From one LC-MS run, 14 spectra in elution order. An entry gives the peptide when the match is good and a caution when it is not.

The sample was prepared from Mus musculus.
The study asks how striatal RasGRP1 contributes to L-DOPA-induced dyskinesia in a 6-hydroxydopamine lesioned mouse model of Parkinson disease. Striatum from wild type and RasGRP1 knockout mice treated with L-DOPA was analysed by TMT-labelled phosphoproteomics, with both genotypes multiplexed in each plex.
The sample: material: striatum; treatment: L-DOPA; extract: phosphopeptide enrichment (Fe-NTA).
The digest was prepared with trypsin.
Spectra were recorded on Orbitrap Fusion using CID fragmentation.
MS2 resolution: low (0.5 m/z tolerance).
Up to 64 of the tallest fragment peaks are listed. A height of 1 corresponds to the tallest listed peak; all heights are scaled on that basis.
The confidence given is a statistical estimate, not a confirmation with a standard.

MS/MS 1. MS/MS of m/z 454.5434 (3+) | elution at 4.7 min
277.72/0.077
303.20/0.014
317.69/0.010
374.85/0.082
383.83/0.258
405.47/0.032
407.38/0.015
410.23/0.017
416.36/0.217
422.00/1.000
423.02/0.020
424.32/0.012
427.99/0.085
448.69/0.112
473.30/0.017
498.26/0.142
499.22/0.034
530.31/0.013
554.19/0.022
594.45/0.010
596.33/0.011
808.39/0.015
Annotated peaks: none made
Putative IDs: unidentified

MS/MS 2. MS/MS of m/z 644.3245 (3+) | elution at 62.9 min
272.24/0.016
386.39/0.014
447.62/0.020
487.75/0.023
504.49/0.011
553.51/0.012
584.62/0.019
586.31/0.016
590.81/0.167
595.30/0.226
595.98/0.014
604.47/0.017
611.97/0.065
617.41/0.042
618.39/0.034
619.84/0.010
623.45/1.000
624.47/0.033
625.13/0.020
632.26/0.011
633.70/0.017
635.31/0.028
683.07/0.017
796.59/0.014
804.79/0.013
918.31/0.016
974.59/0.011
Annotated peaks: none made
Putative IDs: unassigned

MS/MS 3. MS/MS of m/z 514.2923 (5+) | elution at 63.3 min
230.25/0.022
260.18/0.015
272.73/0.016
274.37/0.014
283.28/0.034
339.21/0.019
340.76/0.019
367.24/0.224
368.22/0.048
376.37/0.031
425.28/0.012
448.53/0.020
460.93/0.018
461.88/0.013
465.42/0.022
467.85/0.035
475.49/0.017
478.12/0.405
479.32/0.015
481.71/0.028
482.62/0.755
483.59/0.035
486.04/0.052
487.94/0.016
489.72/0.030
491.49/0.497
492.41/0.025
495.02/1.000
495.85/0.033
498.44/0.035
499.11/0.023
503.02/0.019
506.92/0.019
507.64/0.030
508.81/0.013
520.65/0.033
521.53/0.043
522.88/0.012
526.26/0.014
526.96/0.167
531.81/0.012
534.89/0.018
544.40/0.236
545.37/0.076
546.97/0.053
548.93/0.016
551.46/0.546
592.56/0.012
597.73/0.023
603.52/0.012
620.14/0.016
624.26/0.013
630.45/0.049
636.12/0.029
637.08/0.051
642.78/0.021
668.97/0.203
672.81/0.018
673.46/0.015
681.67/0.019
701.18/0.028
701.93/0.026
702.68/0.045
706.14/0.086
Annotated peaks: none made
Putative IDs: unassigned

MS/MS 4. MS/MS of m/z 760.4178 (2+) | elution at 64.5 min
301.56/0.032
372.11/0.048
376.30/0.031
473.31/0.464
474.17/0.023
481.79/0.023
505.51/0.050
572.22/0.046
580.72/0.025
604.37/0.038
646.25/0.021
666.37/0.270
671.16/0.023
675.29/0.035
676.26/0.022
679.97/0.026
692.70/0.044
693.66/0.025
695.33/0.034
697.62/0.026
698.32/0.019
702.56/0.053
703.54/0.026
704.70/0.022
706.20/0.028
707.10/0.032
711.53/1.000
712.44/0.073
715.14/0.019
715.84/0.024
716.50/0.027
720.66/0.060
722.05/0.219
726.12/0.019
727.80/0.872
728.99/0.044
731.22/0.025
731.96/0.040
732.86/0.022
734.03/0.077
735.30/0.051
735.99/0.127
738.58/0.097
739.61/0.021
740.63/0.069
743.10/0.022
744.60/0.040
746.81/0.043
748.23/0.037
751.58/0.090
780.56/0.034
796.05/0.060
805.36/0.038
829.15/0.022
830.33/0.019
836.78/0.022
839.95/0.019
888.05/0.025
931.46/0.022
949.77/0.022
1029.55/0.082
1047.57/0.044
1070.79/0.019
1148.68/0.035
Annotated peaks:
376.30: y1 +K(tmt)
473.31: y2 +P
572.22: y3 +V
1148.68: y8
372.11: b2 +(tmt)-AA
1047.57: b8
738.58: y5-H2O
666.37: b5-H3PO4
931.46: b7-NH3
1029.55: b8-H2O
711.53: precursor-H3PO4 2+
751.58: precursor-H2O 2+
474.17: y2 13C
739.61: y5-H2O 13C
Putative IDs:
1. (tmt)-AAPQS(ph)PSVPK(tmt) (prob. 0.70)
2. (tmt)-AAPQSPS(ph)VPK(tmt) (prob. 0.10)
Protein's organism: Mus musculus

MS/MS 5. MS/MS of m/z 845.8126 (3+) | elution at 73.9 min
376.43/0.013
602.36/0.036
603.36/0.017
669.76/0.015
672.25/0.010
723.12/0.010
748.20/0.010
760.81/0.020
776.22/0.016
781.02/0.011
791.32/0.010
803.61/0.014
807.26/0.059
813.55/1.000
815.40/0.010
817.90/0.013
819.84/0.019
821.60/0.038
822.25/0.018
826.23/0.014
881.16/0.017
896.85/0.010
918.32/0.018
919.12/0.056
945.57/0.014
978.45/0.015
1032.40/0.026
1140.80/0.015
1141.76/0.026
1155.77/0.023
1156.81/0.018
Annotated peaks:
602.36: y3 +PEK(tmt)
813.55: precursor-H3PO4 3+
603.36: y3 13C
Putative IDs:
1. (tmt)-EDIK(tmt)PPAEAK(tmt)S(ph)PEK(tmt) (prob. 0.35)

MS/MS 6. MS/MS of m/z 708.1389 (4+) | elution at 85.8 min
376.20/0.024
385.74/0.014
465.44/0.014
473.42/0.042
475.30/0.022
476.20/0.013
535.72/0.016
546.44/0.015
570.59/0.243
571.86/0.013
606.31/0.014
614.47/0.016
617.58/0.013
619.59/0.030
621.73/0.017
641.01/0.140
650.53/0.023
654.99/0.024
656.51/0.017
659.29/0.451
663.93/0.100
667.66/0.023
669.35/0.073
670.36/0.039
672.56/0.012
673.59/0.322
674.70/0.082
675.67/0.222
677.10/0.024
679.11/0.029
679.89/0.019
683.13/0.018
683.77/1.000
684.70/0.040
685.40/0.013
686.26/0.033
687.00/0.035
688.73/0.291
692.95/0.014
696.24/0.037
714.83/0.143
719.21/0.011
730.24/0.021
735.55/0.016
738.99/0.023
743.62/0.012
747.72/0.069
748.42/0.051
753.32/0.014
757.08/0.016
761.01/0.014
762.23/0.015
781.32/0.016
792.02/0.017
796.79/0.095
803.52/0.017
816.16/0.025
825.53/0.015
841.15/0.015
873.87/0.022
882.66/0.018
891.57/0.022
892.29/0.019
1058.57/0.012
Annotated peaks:
376.20: y1 +K(tmt)
475.30: y2 +V
570.59: b7-H3PO4 2+
747.72: b11-H3PO4 2+
673.59: b13-H3PO4 3+
796.79: b11 2+ or y11 2+
683.77: precursor-H3PO4 4+
Putative IDs:
1. (tmt)-SPAEVK(tmt)S(ph)PGEAK(tmt)S(ph)PAAVK(tmt) (prob. 0.80)
2. (tmt)-S(ph)PAEVK(tmt)SPGEAK(tmt)S(ph)PAAVK(tmt) (prob. 0.05)
Protein's organism: Mus musculus

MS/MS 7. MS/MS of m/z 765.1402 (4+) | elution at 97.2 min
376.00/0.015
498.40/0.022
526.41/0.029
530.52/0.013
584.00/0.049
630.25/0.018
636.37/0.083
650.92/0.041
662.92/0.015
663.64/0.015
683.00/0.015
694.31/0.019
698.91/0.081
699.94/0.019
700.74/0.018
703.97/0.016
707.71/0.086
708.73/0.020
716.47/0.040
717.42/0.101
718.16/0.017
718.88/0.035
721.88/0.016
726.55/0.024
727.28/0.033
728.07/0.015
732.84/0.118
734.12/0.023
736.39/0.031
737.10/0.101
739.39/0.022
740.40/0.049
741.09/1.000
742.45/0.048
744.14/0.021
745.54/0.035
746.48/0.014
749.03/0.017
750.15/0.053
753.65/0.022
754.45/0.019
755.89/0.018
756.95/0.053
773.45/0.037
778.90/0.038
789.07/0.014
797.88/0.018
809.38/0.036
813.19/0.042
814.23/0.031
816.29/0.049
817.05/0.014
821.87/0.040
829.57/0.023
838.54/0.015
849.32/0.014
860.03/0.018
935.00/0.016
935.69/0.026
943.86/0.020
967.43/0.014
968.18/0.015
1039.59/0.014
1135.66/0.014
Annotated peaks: none made
Putative IDs: no reliable match

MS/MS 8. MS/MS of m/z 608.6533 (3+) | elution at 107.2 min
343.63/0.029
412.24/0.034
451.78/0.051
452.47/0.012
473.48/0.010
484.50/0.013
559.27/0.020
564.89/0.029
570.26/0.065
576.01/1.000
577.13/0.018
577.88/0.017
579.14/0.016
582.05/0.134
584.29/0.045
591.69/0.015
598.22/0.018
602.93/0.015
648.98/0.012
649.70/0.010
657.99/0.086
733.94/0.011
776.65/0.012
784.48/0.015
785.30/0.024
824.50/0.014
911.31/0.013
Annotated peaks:
564.89: y11 2+
451.78: y13 3+ +HS
Putative IDs:
1. (tmt)-LEHSGTDGQGELVPR (prob. 0.65)

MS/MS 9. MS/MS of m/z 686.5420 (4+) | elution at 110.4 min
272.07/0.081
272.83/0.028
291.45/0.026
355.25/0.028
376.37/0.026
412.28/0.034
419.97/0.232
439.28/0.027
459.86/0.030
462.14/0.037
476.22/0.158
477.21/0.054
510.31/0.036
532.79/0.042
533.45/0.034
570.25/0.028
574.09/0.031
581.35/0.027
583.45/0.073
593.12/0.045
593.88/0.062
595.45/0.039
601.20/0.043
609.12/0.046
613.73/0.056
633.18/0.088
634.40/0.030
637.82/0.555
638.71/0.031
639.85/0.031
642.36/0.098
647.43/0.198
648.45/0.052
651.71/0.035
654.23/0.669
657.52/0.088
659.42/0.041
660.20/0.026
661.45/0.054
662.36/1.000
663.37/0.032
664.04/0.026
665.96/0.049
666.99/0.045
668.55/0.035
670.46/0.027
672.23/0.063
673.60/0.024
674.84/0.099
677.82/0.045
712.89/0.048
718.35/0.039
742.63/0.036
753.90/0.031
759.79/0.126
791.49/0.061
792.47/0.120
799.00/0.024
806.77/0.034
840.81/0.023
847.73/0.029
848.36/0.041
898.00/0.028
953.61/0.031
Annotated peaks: none made
Putative IDs: unknown

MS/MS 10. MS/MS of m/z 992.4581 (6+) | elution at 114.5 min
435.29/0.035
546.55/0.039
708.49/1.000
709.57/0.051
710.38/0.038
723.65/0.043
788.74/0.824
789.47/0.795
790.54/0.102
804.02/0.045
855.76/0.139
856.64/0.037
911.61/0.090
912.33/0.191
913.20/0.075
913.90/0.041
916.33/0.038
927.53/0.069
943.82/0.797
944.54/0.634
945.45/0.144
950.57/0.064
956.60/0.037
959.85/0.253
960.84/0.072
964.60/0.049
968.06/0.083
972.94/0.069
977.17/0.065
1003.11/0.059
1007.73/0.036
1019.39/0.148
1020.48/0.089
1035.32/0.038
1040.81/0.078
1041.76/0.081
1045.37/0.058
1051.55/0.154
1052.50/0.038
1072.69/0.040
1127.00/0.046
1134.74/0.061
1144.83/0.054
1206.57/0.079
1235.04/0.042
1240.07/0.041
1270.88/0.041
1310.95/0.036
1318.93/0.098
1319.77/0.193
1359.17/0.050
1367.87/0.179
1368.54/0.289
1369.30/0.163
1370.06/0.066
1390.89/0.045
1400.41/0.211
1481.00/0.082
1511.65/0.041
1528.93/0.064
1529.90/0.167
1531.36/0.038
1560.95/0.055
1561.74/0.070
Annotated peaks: none made
Putative IDs: not identified

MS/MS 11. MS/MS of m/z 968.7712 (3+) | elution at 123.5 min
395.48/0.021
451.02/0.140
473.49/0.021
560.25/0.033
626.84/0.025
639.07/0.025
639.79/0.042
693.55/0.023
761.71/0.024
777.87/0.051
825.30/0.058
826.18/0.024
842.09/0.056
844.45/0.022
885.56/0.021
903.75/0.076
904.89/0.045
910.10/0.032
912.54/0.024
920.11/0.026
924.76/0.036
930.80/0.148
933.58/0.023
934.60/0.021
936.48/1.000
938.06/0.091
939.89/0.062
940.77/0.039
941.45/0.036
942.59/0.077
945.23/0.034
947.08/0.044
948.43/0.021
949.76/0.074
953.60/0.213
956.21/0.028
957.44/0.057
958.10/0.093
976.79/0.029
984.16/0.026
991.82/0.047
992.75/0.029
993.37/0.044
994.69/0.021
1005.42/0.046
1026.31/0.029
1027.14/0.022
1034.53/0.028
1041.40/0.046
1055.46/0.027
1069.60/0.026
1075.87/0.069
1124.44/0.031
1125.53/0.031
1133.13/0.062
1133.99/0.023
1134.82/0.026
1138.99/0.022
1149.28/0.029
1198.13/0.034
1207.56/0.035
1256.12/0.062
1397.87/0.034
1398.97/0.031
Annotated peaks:
825.30: y7
1055.46: y9 +DD
451.02: b4 2+
1198.13: b16 2+
826.18: y7 13C
Putative IDs:
1. (tmt)-K(tmt)VVDY(ph)SQFQESDDADEDYGR (prob. 0.25)

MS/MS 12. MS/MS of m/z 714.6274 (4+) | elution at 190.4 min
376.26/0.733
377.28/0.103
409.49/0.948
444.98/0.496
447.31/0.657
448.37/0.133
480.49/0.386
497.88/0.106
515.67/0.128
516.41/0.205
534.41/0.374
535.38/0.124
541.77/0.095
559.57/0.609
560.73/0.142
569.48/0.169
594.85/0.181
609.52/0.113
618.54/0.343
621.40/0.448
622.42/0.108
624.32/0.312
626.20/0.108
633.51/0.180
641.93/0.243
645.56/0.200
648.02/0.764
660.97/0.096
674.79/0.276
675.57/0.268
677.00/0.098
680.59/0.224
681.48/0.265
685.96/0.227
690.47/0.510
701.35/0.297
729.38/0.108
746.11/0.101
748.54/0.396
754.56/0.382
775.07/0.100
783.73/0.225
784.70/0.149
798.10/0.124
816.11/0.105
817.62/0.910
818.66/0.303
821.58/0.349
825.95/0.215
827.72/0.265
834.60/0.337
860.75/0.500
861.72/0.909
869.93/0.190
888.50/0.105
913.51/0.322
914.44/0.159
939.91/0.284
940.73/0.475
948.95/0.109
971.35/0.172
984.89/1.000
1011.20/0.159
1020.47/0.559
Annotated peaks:
376.26: y1 +K(tmt)
754.56: y10 2+
674.79: b11 2+
701.35: b5-H2O
624.32: b10 2+ or y8 2+
377.28: y1 13C
Putative IDs:
1. (tmt)-AM(ox)SIASILTNTMEELEESRQK(tmt) (prob. 0.70)

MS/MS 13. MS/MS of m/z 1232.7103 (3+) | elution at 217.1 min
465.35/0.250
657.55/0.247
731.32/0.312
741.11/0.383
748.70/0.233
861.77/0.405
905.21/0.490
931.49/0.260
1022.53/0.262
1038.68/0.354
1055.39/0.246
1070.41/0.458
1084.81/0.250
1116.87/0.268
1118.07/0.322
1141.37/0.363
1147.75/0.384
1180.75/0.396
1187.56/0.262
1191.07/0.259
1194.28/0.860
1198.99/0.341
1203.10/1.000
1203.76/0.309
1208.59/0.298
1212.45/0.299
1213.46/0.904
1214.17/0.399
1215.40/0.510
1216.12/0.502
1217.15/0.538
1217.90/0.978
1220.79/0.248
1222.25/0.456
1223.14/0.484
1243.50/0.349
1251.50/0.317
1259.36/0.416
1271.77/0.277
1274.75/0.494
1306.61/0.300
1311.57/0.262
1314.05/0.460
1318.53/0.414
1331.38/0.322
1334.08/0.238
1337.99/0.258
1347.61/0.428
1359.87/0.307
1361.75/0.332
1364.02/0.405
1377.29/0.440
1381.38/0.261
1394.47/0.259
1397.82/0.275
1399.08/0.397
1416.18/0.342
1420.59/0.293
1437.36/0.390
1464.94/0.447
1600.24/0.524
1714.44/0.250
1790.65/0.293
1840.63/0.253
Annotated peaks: none made
Putative IDs: unknown

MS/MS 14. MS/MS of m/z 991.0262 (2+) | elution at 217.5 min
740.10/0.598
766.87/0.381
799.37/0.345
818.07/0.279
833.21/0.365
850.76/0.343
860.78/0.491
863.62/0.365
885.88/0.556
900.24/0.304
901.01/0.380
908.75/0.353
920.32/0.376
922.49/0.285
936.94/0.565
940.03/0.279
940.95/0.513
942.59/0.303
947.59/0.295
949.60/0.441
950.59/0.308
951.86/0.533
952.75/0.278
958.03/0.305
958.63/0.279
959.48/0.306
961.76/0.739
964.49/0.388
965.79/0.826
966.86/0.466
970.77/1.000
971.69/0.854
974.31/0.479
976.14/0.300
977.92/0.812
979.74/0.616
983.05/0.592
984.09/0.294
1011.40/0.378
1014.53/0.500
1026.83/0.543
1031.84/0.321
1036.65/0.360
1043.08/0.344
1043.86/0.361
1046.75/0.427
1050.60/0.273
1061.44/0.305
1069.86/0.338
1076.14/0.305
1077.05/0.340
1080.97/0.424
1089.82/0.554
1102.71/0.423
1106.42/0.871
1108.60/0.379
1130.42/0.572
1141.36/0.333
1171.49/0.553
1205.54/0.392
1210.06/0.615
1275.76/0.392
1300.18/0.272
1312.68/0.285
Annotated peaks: none made
Putative IDs: none found